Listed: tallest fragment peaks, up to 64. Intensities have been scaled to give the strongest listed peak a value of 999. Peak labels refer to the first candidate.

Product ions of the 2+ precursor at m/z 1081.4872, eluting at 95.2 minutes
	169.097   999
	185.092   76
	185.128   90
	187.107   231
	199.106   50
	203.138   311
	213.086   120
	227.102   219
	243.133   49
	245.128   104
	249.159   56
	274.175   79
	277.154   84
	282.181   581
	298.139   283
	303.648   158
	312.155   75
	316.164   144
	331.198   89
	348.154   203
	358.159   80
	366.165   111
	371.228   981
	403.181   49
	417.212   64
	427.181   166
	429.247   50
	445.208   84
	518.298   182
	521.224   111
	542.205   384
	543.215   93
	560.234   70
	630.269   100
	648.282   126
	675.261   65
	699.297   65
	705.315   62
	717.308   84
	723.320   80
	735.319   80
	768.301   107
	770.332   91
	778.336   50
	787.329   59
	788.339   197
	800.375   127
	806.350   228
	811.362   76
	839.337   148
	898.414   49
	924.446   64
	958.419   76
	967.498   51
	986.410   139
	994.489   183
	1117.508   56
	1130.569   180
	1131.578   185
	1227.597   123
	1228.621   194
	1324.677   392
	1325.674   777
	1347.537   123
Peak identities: 185.128: y2-H2O | 203.138: y2 | 274.175: y3 | 282.181: PAL internal | 298.139: PEA internal | 312.155: PDV internal | 316.164: AFP internal | 348.154: EAF internal | 371.228: y4 | 403.181: b3 | 427.181: PDVD internal | 429.247: FPAL internal | 445.208: PEAF internal | 518.298: y5 | 542.205: PDVDD internal | 630.269: b6-H2O | 648.282: b6 | 717.308: b7-H2O | 735.319: b7 | 778.336: b15-H2O++ | 787.329: b15++ | 788.339: b8-H2O | 806.350: b8 | 1117.508: b11 | 1347.537: b13
Putative peptide: TDK[+58.0055]SSASAPDVDDPEAFPALA [70%] or anything else [30%]
Neutral mass: 2160.960 Da

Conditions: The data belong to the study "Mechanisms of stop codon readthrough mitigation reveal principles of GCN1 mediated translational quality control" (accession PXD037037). Species in the dataset: Caenorhabditis elegans and Homo sapiens. The digestion used trypsin. Which instrument and fragmentation? Q Exactive HF and HCD.